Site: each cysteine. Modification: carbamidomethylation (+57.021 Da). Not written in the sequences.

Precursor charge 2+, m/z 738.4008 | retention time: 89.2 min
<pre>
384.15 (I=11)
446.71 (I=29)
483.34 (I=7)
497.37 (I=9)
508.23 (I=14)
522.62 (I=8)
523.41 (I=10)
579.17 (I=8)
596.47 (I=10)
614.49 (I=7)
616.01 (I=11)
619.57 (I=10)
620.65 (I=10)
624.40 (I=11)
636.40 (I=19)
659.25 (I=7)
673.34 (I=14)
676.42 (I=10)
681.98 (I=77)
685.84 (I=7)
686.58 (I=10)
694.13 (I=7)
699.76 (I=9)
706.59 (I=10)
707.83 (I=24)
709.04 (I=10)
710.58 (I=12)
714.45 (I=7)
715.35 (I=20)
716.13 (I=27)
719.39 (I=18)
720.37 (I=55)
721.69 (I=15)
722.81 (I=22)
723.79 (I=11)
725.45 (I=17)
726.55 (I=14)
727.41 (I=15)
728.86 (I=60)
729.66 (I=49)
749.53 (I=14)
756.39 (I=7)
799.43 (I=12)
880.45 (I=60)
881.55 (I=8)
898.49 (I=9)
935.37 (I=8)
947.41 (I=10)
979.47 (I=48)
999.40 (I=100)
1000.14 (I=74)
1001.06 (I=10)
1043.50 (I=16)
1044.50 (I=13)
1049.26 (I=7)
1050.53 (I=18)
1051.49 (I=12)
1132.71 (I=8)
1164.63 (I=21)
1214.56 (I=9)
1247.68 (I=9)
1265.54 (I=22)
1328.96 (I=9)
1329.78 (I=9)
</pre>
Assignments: 497.37 = b5, 508.23 = y4, 579.17 = b6-NH3, 596.47 = b6, 636.40 = y5, 681.98 = y12++, 727.41 = b7, 749.53 = y6, 880.45 = y7, 881.55 = y7 iso1, 979.47 = y8, 1050.53 = y9, 1051.49 = y9 iso1, 1164.63 = y10, 1214.56 = b11, 1265.54 = y11
Match: IPTNAVMLQFVDK
ID confidence: 99%
PTMs: none | Chemical formula: C67H110N16O19S | Monoisotopic mass: 1474.7854 Da | Bonds covered: 10 of 12 | Protein: Conserved oligomeric Golgi complex subunit 8 (COG8, Q04632) | Residues: 519-531 | Precursor neutral mass: 1474.787 Da | Residues whose order the peaks leave open: F10-V11, D12-K13

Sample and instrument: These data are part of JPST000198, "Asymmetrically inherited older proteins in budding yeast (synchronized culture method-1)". Taxonomy: Saccharomyces cerevisiae. The study looks for older proteins that are asymmetrically kept by budding yeast mother cells during division. Cells were synchronized in G1 with alpha-factor mating pheromone, then grown through one cycle while newly made proteins were labelled with a stable isotope amino acid. Mother and daughter cells were then separated and analysed in three datasets, each split into fractions. Experimental condition: material: mother cells; treatment: alpha-factor synchronization; time: one cell cycle after G1 release; fraction: fraction 11. The digest was prepared with trypsin. Spectrometer: LTQ Orbitrap. Fragments were measured at unit resolution, so match them within 0.5 m/z.